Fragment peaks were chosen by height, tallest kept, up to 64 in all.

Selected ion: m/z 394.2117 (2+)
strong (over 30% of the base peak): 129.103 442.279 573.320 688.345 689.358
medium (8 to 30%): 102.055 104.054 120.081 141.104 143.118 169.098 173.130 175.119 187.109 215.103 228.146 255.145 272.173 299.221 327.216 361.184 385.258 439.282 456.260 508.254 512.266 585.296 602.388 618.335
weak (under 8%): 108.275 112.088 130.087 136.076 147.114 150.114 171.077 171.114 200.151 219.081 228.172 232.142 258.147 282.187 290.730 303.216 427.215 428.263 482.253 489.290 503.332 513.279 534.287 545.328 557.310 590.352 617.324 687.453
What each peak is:
y1 +R: 175.119
y2 +P: 272.173
y3 +I: 385.258
y4 +G: 442.279
y5 +M: 573.320
y6 +D: 688.345
b2 +VD: 215.103
y2-17: 255.145
a2: 187.109
internal GI-28: 143.118
internal GI: 171.114
imm(M): 104.054
imm(R-17): 112.088
Top hit: VDMGIPR
Conf.: secure
Mods: none
Chemical formula: C33H58N10O10S
Theoretical neutral mass: 786.4058 Da
Precursor mass error: +3.9 ppm
Intensity explained: 44%
Bond coverage: 6 of 6
From protein: Diaminopimelate epimerase (dapF, A0A1M6BQT5)
Measured neutral mass: 786.409 Da
Order taken from the database: none

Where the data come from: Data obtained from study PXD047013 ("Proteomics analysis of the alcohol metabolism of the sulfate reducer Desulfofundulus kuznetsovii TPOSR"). The sample under study is from Desulfofundulus sp. TPOSR. Sample details: strain: TPOSR (DSM 110707); genome: GCF_011393055.1; material: cells; treatment: lactate (20 mM) as electron donor; time: mid-exponential phase. The enzyme used for digestion was trypsin. How were the spectra acquired? On Orbitrap Exploris 480, using HCD.